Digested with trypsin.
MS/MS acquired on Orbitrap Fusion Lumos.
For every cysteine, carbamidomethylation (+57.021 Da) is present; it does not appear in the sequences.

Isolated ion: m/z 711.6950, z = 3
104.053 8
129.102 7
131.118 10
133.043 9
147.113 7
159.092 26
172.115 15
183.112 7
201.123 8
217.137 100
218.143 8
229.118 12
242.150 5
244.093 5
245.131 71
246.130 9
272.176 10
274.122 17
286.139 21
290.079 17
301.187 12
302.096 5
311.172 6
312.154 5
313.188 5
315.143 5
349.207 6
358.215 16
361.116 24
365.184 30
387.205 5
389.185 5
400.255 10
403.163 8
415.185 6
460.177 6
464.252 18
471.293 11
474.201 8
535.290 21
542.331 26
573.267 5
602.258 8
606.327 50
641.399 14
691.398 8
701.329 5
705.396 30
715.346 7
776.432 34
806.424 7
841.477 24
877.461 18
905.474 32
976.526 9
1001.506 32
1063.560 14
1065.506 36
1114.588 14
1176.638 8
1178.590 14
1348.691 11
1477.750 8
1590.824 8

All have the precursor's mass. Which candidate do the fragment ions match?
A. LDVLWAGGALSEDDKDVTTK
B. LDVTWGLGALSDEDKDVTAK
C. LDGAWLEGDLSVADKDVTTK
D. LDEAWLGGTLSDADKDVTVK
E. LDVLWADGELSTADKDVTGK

Option C.

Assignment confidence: firm
Peak identities: 129.102: y1-H2O, 147.113: y1, 159.092: immonium W, 201.123: a2, 229.118: b2, 244.093: internal DGA, 286.139: b3, 302.096: internal EGD, 315.143: internal GAW, 349.207: y3, 415.185: internal LEGD, 691.398: y6, 806.424: y7, 877.461: y8, 976.526: y9, 1063.560: y10, 1176.638: y11, 1348.691: y13, 1590.824: y15